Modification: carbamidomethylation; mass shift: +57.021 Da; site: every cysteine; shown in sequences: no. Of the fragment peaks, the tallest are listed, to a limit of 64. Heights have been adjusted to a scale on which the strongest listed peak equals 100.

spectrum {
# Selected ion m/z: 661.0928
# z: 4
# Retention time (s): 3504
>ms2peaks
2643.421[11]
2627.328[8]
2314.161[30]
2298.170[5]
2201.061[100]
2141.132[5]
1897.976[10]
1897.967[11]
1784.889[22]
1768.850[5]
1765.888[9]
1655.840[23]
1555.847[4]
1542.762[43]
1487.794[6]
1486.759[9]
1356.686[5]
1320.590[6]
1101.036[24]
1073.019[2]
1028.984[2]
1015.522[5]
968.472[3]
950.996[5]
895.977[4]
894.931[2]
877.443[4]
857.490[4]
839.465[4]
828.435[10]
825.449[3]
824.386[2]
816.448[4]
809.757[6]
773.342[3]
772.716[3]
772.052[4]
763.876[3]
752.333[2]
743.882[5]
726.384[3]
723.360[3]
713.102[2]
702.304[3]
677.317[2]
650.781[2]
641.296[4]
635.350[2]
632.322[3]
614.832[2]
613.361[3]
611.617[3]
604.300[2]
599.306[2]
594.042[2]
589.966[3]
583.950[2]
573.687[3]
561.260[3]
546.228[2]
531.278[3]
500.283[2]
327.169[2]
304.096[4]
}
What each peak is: 1356.69 [y11]; 1542.76 [y13]; 1655.84 [y14]; 828.44 [y14 2+]; 1784.89 [y15]; 1897.97 [y16]; 2201.06 [y19]; 1101.04 [y19 2+]; 2314.16 [y20]; 772.05 [y20 3+]; 809.76 [y21 3+]; 613.36 [b6]; 857.49 [b8]; 726.38 [b7-H2O]; 839.47 [b8-H2O]; 304.10 [internal GDM]
Proposed sequence: TIIIGDMLELGEESMKEHQNILK - highly likely, 90%
PTMs: none; Theoretical neutral mass: 2640.3503 Da; Mass error: -3.1 ppm; Matched intensity: 62%; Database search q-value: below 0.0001; Organism: Chryseobacterium nematophagum; Precursor neutral mass: 2640.342 Da; Order not shown by the fragments: T1-I2, G5-D6, G11-E12, E13-K23

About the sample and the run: Taxon: Chryseobacterium nematophagum. The proteins had been digested by trypsin. Spectrometer: timsTOF HT.